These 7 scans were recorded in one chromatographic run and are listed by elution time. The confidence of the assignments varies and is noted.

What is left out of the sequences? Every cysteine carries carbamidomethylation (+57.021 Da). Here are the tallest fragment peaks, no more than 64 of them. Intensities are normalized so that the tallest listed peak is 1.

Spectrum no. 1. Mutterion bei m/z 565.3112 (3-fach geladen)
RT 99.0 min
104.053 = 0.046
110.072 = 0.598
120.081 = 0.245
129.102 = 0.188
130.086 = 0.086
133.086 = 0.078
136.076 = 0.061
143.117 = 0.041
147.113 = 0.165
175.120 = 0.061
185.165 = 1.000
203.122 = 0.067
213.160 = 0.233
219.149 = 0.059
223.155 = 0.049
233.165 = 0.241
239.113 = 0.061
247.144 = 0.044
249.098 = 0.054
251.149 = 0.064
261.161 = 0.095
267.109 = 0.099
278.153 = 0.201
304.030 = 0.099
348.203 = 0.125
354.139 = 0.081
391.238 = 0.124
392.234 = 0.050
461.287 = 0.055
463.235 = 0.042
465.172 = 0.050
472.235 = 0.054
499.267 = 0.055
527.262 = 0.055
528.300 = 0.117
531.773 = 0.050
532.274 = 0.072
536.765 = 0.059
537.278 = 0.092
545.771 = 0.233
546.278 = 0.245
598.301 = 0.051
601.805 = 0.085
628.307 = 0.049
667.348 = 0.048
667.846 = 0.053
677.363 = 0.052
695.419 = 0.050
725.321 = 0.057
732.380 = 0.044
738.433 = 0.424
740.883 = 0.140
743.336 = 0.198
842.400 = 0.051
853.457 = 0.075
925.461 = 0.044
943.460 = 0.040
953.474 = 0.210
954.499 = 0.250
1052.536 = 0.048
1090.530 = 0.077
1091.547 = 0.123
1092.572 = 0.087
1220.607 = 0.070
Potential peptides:
- LVFLEHTDPLHIMK with an M+1 precursor [99%]
Calculated mass: 1691.9069 Da
Source protein: Glucose-6-phosphate isomerase (pgi, A0AAI8MNU8)
Residues: 105-118
Taxon: Helicobacter cinaedi
Peak labels:
147.113 y1+
278.153 y2+
391.238 y3+
528.300 y4+
738.433 y6+
853.457 y7+
954.499 y8+
1220.607 y10+
667.348 y11++
740.883 y12++
213.160 b2+
1052.536 b9+
129.102 y1-H2O+
130.086 y1-NH3+
537.278 y9-H2O++
601.805 y10-H2O++
185.165 a2+
219.149 VF-CO internal
223.155 LH-CO internal
233.165 FL-CO internal
239.113 HT internal
247.144 VF internal
249.098 EH-H2O internal
251.149 LH internal
261.161 FL internal
267.109 EH internal
348.203 PLH internal
354.139 HTD internal
461.287 PLHI internal
527.262 FLEH internal
104.053 immonium M
110.072 immonium H
120.081 immonium F
667.846 y11++ iso1

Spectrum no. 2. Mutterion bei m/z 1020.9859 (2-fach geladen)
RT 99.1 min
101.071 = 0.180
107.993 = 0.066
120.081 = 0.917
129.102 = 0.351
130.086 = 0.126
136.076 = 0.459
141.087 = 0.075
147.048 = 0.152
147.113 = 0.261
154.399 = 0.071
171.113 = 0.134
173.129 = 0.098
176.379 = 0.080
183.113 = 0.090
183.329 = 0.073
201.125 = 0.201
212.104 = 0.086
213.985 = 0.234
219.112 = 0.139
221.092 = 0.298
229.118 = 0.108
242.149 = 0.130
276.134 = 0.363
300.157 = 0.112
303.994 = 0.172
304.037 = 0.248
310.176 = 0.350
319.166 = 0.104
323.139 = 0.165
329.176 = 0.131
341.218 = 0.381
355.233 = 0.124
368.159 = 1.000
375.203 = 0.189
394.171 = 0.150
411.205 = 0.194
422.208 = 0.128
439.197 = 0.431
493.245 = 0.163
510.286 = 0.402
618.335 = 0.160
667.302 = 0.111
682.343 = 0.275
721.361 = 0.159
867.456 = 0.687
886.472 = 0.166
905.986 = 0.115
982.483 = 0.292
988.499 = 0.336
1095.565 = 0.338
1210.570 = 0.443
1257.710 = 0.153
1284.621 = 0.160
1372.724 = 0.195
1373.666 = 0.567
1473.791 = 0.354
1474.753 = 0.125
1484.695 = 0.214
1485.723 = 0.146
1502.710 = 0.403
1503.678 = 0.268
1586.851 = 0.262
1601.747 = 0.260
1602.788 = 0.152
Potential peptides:
- YGFAVEYDLDGKGDSLYK with an M+1 precursor [99%]
Calculated mass: 2038.9524 Da
Source protein: Ankyrin repeat protein (HCBAA847_0697, A0AAI8QGN2)
Residues: 254-271
Taxon: Helicobacter cinaedi
Peak labels:
147.113 y1+
310.176 y2+
510.286 y4+
682.343 y6+
867.456 y8+
982.483 y9+
1095.565 y10+
1373.666 y12+
1502.710 y13+
1601.747 y14+
221.092 b2+
368.159 b3+
439.197 b4+
667.302 b6+
129.102 y1-H2O+
130.086 y1-NH3+
1484.695 y13-H2O+
411.205 a4+
171.113 AV internal
173.129 SL-CO internal
183.113 SL-H2O internal
201.125 SL internal
219.112 FA internal
229.118 VE internal
276.134 GFA internal
300.157 AVE internal
375.203 GFAV internal
120.081 immonium F
136.076 immonium Y

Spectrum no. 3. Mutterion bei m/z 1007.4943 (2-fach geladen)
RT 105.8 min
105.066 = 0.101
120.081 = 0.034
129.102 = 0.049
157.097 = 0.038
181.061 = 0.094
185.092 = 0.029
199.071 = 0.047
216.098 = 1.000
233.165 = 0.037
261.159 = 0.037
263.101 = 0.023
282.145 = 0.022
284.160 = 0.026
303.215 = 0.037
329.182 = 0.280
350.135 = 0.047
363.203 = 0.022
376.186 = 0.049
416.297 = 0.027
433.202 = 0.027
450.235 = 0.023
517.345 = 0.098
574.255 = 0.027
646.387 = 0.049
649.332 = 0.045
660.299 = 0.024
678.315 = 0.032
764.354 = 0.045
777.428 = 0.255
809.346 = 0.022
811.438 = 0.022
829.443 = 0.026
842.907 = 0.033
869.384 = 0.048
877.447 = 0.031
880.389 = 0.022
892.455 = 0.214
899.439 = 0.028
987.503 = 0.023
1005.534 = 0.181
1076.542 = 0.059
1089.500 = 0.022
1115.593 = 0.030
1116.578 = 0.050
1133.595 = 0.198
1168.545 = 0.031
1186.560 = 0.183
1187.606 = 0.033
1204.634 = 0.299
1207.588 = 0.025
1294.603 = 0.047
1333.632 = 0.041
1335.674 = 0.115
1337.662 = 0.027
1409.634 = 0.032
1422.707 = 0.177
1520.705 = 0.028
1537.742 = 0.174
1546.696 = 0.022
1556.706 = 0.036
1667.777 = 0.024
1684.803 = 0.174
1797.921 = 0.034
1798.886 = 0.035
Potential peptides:
- SQIFDSMAQIDMETLRK with an M+1 precursor [99%]
Calculated mass: 2011.9707 Da
Source protein: Large ribosomal subunit protein uL15 (rplO, A0AAI8MLQ6)
Residues: 80-96
Taxon: Helicobacter cinaedi
Peak labels:
303.215 y2+
416.297 y3+
517.345 y4+
646.387 y5+
777.428 y6+
892.455 y7+
1005.534 y8+
1133.595 y9+
1204.634 y10+
1335.674 y11+
1422.707 y12+
1537.742 y13+
1684.803 y14+
842.907 y14++
899.439 y15++
216.098 b2+
329.182 b3+
678.315 b6+
809.346 b7+
880.389 b8+
129.102 y1-H2O+
1115.593 y9-H2O+
1116.578 y9-NH3+
1187.606 y10-NH3+
1520.705 y13-NH3+
1667.777 y14-NH3+
199.071 b2-NH3+
574.255 b5-NH3+
660.299 b6-H2O+
233.165 IF-CO internal
261.159 IF internal
263.101 FD internal
350.135 FDS internal
376.186 IFD internal
120.081 immonium F

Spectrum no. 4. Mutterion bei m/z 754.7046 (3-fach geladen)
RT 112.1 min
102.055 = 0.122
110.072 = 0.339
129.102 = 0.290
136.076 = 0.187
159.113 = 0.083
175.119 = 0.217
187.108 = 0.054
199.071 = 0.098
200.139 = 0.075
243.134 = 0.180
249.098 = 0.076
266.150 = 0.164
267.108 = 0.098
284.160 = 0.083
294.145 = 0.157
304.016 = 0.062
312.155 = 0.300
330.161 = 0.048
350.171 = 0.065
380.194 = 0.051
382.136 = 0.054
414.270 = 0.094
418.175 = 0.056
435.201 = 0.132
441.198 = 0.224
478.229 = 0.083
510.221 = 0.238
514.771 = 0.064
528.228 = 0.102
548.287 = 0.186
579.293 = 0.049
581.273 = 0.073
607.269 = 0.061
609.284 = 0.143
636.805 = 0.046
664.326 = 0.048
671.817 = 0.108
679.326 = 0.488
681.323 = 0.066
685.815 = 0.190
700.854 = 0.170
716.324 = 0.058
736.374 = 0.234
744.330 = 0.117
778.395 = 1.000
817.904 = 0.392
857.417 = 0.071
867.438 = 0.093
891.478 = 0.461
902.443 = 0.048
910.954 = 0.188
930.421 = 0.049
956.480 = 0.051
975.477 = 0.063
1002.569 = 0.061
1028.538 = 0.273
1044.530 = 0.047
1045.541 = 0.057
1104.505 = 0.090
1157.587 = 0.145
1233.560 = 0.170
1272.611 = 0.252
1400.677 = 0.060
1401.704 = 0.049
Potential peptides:
- STECAAVCAADALSAARPGARR with an M+1 precursor [30%]
- something else [70%]
Peak labels:
175.119 y1+
930.421 b19++
102.055 immonium E

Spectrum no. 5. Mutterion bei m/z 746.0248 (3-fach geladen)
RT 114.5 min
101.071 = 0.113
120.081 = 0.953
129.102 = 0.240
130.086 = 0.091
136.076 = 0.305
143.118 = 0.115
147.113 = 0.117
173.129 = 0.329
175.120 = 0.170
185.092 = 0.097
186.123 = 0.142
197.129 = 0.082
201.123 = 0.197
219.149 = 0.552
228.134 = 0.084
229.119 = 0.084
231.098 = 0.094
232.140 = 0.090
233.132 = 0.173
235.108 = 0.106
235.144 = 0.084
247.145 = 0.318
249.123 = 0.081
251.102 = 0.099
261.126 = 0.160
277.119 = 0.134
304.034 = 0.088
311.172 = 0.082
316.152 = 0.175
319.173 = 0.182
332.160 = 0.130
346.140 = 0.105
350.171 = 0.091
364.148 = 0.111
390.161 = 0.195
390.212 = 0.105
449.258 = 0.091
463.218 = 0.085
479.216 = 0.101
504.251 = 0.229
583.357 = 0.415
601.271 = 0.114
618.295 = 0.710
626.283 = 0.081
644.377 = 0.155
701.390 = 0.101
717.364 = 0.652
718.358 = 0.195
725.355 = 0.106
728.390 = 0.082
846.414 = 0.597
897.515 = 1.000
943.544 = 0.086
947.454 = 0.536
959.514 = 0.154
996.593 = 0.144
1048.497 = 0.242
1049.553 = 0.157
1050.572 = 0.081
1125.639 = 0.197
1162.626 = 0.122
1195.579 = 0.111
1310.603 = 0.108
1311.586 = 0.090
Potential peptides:
- VFESYVSLDFTTEVNNASGR with an M+1 precursor [99%]
Calculated mass: 2234.0491 Da
Peak labels:
175.120 y1+
232.140 y2+
319.173 y3+
390.212 y4+
504.251 y5+
618.295 y6+
717.364 y7+
846.414 y8+
947.454 y9+
1048.497 y10+
1195.579 y11+
1310.603 y12+
247.145 b2+
463.218 b4+
626.283 b5+
725.355 b6+
601.271 y6-NH3+
219.149 a2+
173.129 SL-CO internal
201.123 SL internal
229.119 LD internal
231.098 TE internal
249.123 FT internal
251.102 SY internal
277.119 FE internal
316.152 SLD internal
332.160 SYV-H2O internal
346.140 FES-H2O internal
350.171 SYV internal
364.148 FES internal
479.216 ESYV internal
120.081 immonium F
136.076 immonium Y

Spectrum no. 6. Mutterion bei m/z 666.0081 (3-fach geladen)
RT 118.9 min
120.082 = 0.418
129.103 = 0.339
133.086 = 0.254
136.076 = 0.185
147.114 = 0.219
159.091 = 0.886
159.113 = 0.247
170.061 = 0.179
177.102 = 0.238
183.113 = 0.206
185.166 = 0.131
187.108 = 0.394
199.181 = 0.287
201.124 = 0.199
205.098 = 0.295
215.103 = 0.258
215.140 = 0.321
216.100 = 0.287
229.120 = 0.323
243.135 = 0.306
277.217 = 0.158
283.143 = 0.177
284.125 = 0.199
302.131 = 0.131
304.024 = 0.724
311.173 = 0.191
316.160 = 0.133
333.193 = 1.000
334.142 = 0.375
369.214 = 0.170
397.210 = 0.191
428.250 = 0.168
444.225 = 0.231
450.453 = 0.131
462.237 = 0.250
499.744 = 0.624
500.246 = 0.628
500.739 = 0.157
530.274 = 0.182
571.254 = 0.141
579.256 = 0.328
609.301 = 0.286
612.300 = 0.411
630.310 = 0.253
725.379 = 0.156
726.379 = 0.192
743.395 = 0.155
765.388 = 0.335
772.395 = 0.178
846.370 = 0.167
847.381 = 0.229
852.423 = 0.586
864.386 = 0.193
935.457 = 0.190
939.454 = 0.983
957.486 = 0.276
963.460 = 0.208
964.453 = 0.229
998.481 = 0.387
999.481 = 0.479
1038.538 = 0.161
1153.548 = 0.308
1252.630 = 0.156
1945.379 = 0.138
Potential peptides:
- LDSVNTLVDVSSVGFEWK with an M+1 precursor [99%]
Calculated mass: 1993.9997 Da
Source protein: Fibronectin type III domain protein (HCBAA847_1907, A0AAI8MNT0)
Residues: 43-60
Taxon: Helicobacter cinaedi
Peak labels:
147.114 y1+
333.193 y2+
462.237 y3+
609.301 y4+
765.388 y6+
852.423 y7+
939.454 y8+
1038.538 y9+
1153.548 y10+
1252.630 y11+
229.120 b2+
630.310 b6+
743.395 b7+
957.486 b9+
129.103 y1-H2O+
316.160 y2-NH3+
444.225 y3-H2O+
397.210 b4-H2O+
612.300 b6-H2O+
725.379 b7-H2O+
726.379 b7-NH3+
201.124 a2+
159.113 SV-CO internal
177.102 GF-CO internal
187.108 SV internal
205.098 GF internal
215.103 VD internal
215.140 TL internal
216.100 NT internal
334.142 GFE internal
428.250 VNTL internal
120.082 immonium F
159.091 immonium W

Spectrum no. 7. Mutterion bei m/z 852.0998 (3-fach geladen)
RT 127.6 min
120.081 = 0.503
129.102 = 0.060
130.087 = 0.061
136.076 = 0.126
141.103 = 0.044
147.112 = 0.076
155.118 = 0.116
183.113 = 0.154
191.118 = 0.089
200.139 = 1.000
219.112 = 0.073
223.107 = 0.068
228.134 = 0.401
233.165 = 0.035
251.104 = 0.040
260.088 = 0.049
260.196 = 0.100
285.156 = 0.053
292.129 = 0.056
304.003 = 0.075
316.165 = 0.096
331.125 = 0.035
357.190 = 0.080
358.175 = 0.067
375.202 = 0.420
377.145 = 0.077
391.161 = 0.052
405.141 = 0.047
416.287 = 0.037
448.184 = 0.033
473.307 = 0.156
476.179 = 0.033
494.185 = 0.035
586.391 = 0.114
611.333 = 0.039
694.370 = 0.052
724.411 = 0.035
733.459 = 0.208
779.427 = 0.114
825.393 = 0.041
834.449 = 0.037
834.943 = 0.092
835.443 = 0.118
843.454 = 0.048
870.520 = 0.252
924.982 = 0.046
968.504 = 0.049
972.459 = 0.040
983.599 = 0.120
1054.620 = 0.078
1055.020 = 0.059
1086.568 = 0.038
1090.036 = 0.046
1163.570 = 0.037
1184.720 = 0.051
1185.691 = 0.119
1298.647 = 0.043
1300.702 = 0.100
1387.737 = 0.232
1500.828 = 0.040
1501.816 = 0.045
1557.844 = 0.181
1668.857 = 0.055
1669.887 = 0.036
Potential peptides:
- NLFAGDSYQGLSDMALHFLGGVLK with an M+1 precursor [99%]
Calculated mass: 2552.2733 Da
Source protein: Glutamine synthetase (glnA, A0ABN0BC61)
Residues: 301-324
Taxon: Helicobacter cinaedi
Peak labels:
147.112 y1+
260.196 y2+
416.287 y4+
473.307 y5+
586.391 y6+
733.459 y7+
870.520 y8+
983.599 y9+
1185.691 y11+
1300.702 y12+
1387.737 y13+
694.370 y13++
1500.828 y14+
1557.844 y15+
779.427 y15++
843.454 y16++
924.982 y17++
968.504 y18++
1090.036 y21++
1163.570 y22++
228.134 b2+
375.202 b3+
129.102 y1-H2O+
130.087 y1-NH3+
1668.857 y16-NH3+
834.449 y16-H2O++
834.943 y16-NH3++
357.190 b3-H2O+
358.175 b3-NH3+
200.139 a2+
191.118 FA-CO internal
219.112 FA internal
223.107 SY-CO internal
251.104 SY internal
260.088 GDS internal
292.129 YQ internal
331.125 AGDS internal
391.161 FAGD internal
405.141 SDMA internal
494.185 DSYQ internal
120.081 immonium F
136.076 immonium Y
835.443 y16-NH3++ iso1

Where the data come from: Organism: Helicobacter cinaedi CCUG 18818 = ATCC BAA-847. Recorded for this sample: strain: ATCC BAA-847. Protease: trypsin. Analysis was carried out on Q Exactive HF.